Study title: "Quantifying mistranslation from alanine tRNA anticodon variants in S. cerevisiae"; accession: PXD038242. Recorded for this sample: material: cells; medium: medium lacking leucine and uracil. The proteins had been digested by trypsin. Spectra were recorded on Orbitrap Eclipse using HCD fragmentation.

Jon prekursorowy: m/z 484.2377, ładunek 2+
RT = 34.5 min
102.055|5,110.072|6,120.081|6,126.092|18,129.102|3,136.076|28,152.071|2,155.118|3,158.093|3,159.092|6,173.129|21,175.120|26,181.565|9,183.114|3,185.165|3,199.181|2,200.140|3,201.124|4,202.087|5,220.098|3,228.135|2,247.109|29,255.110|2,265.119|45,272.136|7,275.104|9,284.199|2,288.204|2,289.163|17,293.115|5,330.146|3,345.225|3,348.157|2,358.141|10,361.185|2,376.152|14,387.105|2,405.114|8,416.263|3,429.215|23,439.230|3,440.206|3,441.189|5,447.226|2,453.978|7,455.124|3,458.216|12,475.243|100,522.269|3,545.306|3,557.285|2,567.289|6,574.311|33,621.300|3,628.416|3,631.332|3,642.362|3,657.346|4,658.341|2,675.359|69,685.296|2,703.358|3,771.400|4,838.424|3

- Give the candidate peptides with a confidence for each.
  EYTVWNR - 99%

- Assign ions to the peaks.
  175.120 (y1 +R), 289.163 (y2 +N), 475.243 (y3 +W), 574.311 (y4 +V), 675.359 (y5 +T), 838.424 (y6 +Y), 293.115 (b2 +EY), 158.093 (y1-NH3), 272.136 (y2-NH3), 458.216 (y3-NH3), 557.285 (y4-NH3), 657.346 (y5-H2O), 275.104 (b2-H2O), 376.152 (b3-H2O), 102.055 (a1), 265.119 (a2), 173.129 (internal TV-CO), 183.114 (internal TV-H2O), 201.124 (internal TV), 136.076 (Y immonium), 159.092 (W immonium)

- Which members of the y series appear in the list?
  y1, y2, y3, y4, y5 and y6.

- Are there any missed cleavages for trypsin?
  No, none.

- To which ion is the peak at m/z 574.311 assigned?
  The peak at m/z 574.311 is y4: the last 4 residues (VWNR), charge 1+.

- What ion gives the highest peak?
  m/z 475.243 is due to y3, that is, the last 3 residues (WNR), charge 1+.